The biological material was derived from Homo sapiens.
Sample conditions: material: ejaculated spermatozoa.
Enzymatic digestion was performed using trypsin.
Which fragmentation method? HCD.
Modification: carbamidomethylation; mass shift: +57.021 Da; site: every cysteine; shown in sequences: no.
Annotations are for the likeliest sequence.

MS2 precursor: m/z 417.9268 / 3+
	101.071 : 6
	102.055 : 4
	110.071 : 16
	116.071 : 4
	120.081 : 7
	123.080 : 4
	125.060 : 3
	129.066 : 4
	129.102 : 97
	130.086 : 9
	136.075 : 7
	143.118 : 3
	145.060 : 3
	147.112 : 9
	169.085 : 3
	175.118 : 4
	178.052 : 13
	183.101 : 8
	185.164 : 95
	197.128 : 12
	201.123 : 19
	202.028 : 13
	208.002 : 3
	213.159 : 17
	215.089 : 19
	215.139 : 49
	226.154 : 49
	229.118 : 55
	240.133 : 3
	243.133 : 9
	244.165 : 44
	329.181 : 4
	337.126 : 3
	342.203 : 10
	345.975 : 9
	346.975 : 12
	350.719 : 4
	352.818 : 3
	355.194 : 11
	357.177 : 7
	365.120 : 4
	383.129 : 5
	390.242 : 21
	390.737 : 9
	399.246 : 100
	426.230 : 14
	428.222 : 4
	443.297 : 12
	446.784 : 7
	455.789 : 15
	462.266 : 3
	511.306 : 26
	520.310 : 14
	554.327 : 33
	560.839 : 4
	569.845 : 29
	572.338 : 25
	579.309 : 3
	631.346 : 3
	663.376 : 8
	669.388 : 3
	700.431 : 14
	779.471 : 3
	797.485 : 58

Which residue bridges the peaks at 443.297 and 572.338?
Here the gap is 129.041, a match for glutamate (E) with its residue mass of 129.043.

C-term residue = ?
That is lysine (K).

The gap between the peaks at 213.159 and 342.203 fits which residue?
For a gap of 129.044, the match is glutamate (E), with residue mass 129.043.

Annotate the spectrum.
imm E 102.055
y1-H2O 129.102
y1-NH3 130.086
y1 147.112
a2 185.164
internal-VE-CO 201.123
b2 213.159
internal-EL-CO 215.139
y2-H2O 226.154
internal-VE 229.118
internal-EL 243.133
y2 244.165
internal-KEA 329.181
b3 342.203
y6++ 350.719
internal-PKE 355.194
y7-H2O++ 390.242
y7-NH3++ 390.737
y7++ 399.246
internal-PKEA 426.230
y4 443.297
y8-H2O++ 446.784
y8++ 455.789
y9-H2O++ 511.306
y9++ 520.310
y5-H2O 554.327
y10-H2O++ 560.839
y10++ 569.845
y5 572.338
y6 700.431
y7-H2O 779.471
y7 797.485

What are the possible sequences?
LVELPKEAKPK
P(correct): 99%

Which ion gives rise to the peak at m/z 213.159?
For m/z 213.159, the assignment is b2: the first 2 residues (LV), charge 1+.

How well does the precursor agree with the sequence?
Theoretical m/z 417.9272; mass error -1.0 ppm.

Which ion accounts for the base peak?
What appears at m/z 399.246 is y7++, namely the last 7 residues (PKEAKPK), charge 2+.

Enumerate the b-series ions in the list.
b2 and b3.